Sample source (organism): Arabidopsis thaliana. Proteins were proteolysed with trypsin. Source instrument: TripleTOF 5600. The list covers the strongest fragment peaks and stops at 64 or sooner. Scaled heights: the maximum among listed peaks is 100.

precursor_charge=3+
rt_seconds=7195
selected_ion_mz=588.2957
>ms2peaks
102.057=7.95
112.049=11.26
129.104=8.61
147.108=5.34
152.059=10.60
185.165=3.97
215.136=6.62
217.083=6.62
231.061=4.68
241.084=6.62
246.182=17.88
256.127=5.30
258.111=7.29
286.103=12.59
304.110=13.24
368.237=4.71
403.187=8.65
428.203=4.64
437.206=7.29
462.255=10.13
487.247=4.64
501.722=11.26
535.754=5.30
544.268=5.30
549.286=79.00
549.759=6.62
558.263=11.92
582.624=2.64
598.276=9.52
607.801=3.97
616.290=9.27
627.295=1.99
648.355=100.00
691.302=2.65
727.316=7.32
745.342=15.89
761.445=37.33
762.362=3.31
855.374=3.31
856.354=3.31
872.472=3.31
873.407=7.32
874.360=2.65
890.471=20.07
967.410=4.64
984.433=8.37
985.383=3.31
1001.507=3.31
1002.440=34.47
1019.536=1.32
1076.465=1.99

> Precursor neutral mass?
From (m/z − 1.00728) × 3 we get 1761.865 Da.

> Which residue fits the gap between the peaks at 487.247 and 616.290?
The separation is 129.043, consistent with glutamate (E) at residue mass 129.043.

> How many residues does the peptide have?
15 residues in total.

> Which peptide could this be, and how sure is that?
KKDDEEQEIVSSEVK 0.99

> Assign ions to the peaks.
246.182 is y2, 462.255 is y4, 549.286 is y5, 648.355 is y6, 761.445 is y7, 890.471 is y8, 129.104 is b2^2+, 487.247 is b4, 616.290 is b5, 745.342 is b6, 873.407 is b7, 437.206 is b7^2+, 1002.440 is b8, 501.722 is b8^2+, 558.263 is b9^2+, 607.801 is b10^2+, 872.472 is y8-H2O, 1001.507 is y9-NH3, 598.276 is b5-H2O, 727.316 is b6-H2O, 855.374 is b7-H2O, 856.354 is b7-NH3, 428.203 is b7-H2O^2+, 984.433 is b8-H2O, 549.759 is b9-NH3^2+, 582.624 is p-NH3^3+, 217.083 is int(SE), 231.061 is int(DD), 258.111 is int(EQ)

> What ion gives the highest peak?
For m/z 648.355, the assignment is y6: the last 6 residues (VSSEVK), charge 1+.